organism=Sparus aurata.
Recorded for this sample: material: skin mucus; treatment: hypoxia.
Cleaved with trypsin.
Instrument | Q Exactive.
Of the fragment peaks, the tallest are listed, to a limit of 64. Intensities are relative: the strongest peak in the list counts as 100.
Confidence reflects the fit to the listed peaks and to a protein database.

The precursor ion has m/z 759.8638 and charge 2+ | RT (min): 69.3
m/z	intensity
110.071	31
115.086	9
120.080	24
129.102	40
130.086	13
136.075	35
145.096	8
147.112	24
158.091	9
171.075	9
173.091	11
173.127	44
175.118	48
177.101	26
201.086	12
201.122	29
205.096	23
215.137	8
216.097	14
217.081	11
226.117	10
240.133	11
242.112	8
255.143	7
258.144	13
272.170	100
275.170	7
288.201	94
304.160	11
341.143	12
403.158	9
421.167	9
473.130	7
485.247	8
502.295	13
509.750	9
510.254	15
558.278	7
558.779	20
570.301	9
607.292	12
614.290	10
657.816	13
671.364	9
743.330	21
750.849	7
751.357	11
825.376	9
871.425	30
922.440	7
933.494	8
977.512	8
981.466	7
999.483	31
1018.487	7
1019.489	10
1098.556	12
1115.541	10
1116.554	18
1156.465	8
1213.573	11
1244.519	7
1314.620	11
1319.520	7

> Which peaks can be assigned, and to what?
m/z 120.080: imm. F
m/z 136.075: imm. Y
m/z 158.091: y1-NH3
m/z 175.118: y1
m/z 177.101: a2
m/z 205.096: b2
m/z 403.158: b4-H2O
m/z 421.167: b4
m/z 485.247: y3
m/z 607.292: y9(2+)
m/z 614.290: y4
m/z 657.816: y10(2+)
m/z 743.330: y5
m/z 750.849: p-H2O(2+)
m/z 751.357: p-H2O(2+) M+1
m/z 871.425: y6
m/z 981.466: y7-H2O
m/z 999.483: y7
m/z 1098.556: y8
m/z 1213.573: y9
m/z 1314.620: y10

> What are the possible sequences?
GFTDVQKEEYFR (very strong, 99%)

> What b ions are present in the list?
b2 and b4.